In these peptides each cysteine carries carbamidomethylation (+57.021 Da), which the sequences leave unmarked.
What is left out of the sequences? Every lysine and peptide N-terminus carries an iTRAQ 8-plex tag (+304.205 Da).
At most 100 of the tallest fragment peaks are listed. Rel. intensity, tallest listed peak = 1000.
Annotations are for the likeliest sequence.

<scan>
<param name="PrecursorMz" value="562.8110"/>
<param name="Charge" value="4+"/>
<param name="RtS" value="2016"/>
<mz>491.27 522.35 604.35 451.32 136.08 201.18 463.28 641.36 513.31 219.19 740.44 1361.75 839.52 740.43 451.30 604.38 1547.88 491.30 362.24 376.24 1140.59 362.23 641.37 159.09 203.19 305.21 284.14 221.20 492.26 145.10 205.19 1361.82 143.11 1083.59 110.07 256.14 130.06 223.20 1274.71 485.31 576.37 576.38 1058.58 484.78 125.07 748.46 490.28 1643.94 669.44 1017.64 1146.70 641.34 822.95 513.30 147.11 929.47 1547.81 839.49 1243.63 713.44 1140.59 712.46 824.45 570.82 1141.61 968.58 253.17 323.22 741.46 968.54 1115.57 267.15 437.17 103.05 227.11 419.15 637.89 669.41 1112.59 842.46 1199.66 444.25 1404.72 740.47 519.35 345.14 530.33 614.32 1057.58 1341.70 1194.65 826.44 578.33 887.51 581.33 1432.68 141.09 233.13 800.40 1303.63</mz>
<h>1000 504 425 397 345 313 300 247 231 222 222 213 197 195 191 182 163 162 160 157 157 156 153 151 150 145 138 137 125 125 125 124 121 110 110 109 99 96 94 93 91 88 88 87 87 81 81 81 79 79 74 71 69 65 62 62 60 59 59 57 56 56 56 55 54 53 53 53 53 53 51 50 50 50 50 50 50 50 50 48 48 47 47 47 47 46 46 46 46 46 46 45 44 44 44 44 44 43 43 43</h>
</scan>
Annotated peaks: 491.27 is b2, 522.35 is y2, 604.35 is b3, 451.32 is y1, 463.28 is a2, 1361.75 is y9, 362.24 is b1, 159.09 is immonium W, 305.21 is intact tag, 576.37 is a3, 748.46 is y4, 1017.64 is y6, 1146.70 is y7, 822.95 is y11^2+, 253.17 is y2-17^2+, 345.14 is internal SQE, 887.51 is b5
Candidates:
1. GEIPWSQELRPEAK - 90%
Modified residues: only the fixed ones; Theoretical neutral mass: 2247.2473 Da; Error: -14.4 ppm; Explained intensity: 33%; Backbone bonds with an ion: 9 of 13; Observed mass: 2247.215 Da

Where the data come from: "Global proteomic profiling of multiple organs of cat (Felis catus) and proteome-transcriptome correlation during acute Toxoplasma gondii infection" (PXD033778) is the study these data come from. Taxonomy: Felis catus. Sample details: time: 7 days post-infection. Digestion of the proteins employed trypsin. Analysis was carried out on TripleTOF 5600.